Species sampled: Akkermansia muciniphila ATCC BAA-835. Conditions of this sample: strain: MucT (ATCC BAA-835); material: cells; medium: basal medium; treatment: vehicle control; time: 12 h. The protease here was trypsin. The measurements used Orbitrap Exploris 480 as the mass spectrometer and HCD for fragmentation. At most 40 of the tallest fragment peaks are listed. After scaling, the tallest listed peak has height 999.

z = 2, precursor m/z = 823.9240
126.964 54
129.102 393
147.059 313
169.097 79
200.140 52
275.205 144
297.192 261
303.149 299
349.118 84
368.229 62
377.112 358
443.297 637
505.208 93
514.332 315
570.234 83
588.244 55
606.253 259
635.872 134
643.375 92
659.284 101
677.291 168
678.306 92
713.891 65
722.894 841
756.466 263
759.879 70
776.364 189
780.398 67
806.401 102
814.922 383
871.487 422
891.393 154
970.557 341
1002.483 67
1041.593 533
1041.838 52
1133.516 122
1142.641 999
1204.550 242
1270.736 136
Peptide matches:
#1 SDC[Propionamide]KTAVDLEAPAKK [90%]
PTMs: propionamide on C3; Formula: C69H119N19O25S; Calculated monoisotopic mass: 1645.8345 Da; Precursor mass error: -0.7 ppm; Cleavages seen: 11 of 14; Order taken from the database: S1-D2, P12-A13
Explained peaks: 129.102 -> y1-H2O, 169.097 -> AP internal, 200.140 -> AK internal, 275.205 -> y2, 297.192 -> PAK internal, 303.149 -> C[Propionamide]K internal, 349.118 -> a3, 368.229 -> APAK internal, 377.112 -> b3, 443.297 -> y4, 505.208 -> b4, 514.332 -> y5, 588.244 -> b5-H2O, 606.253 -> b5, 635.872 -> y12^2+, 643.375 -> y6, 659.284 -> b6-H2O, 677.291 -> b6, 678.306 -> b13-NH3^2+, 713.891 -> y13-H2O^2+, 722.894 -> y13^2+, 756.466 -> y7, 776.364 -> b7, 814.922 -> parent-H2O^2+, 871.487 -> y8, 891.393 -> b8, 970.557 -> y9, 1041.593 -> y10, 1133.516 -> b10, 1142.641 -> y11, 1204.550 -> b11, 1270.736 -> y12